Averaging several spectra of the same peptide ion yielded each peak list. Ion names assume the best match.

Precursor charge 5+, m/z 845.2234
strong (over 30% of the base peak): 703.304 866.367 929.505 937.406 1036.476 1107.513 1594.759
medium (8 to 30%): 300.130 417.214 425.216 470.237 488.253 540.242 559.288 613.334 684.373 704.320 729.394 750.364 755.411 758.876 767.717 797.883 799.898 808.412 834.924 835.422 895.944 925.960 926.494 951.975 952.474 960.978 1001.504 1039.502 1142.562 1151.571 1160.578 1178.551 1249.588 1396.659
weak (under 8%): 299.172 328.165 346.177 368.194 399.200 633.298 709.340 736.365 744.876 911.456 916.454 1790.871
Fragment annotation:
299.172,int. AVQ
300.130,int. QNG
328.165,int. QQA
346.177,int. PTF
399.200,int. VQNG
417.214,int. PTFA
425.216,y_3
488.253,int. PTFAA
540.242,y_4
559.288,int. PTFAAA
613.334,int. PVPTFA
703.304,y_5
709.340,b_12++
750.364,b_13-NH3++
758.876,b_13++
797.883,y_14++
799.898,b_14-NH3++
808.412,b_14++
834.924,b_15-H2O++
835.422,b_15-NH3++
866.367,y_6
895.944,y_16++
916.454,b_16-H2O++
937.406,y_7
951.975,b_17-H2O++
952.474,b_17-H2O++ M+1
960.978,b_17++
1001.504,b_18-H2O++
1036.476,y_8
1107.513,y_9
1151.571,y_21++
1178.551,y_10
1249.588,y_11
1396.659,y_12
1594.759,y_14
1790.871,y_16
Plausible peptides:
#1 QIADDYQQALRDVVAYAVQNGIPVPTFAAAVAYYDSYR - 90%
PTMs: none | Bond coverage: 16 of 37 | Stretches of unproven order: Q1-D12, A15-A17, V18-I22, P23-V24, P25-T26, S36-R38

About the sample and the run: Species of origin: Escherichia coli. The peptide ions were fragmented by HCD.